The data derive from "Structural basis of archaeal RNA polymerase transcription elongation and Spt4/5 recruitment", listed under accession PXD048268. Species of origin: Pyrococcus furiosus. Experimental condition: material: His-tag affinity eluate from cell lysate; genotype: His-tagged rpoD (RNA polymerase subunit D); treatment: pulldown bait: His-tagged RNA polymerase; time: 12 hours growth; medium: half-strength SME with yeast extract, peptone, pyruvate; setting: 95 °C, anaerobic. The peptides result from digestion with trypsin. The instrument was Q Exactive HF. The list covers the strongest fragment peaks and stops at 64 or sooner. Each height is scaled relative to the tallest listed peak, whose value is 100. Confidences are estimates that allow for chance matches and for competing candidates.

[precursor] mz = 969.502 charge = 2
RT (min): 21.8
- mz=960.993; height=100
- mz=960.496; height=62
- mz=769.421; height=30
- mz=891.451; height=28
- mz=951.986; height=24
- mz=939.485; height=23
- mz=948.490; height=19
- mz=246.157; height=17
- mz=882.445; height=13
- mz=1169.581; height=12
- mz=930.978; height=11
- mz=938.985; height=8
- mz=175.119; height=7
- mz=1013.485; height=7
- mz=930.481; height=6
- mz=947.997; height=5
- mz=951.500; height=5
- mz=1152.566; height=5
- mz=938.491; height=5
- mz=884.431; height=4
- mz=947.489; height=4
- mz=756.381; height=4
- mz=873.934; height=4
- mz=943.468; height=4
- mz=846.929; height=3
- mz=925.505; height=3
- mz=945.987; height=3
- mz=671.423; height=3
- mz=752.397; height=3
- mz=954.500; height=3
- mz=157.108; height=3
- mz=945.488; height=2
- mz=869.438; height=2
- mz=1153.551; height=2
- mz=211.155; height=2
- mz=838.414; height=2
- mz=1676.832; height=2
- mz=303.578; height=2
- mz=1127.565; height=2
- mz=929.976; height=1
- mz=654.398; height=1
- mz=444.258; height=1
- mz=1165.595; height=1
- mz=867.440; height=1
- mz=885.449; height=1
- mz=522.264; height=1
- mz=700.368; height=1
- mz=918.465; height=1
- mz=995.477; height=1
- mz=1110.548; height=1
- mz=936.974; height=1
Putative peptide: RVTSPLDREQPHFEAR (0.99)
Elemental formula: C83H132N28O26 | Monoisotopic mass: 1936.9868 Da | From protein: DNA-directed RNA polymerase subunit beta (PF1564, Q8U0M3) | Position in protein: 438-453 | Organism: Pyrococcus furiosus | Neutral mass: 1936.989 Da | Order not fixed by the main ion series: V2-S4, P5-L6, P11-H12, F13-E14
Peak annotations: 175.119 (y(1) +R), 246.157 (y(2) +A), 522.264 (y(4) +FE), 756.381 (y(6) +PH), 884.431 (y(7) +Q), 1013.485 (y(8) +E), 1169.581 (y(9) +R), 891.451 (y(15)++), 444.258 (b(4)), 654.398 (b(6) +PL), 769.421 (b(7) +D), 846.929 (b(14)++), 882.445 (b(15)++ +A), 157.108 (y(1)-H2O), 995.477 (y(8)-H2O), 1152.566 (y(9)-NH3), 752.397 (b(7)-NH3), 1165.595 (b(10)-NH3), 700.368 (b(12)-NH3++), 838.414 (b(14)-NH3++), 873.934 (b(15)-NH3++), 960.496 (p-H2O++), 960.993 (p-NH3++)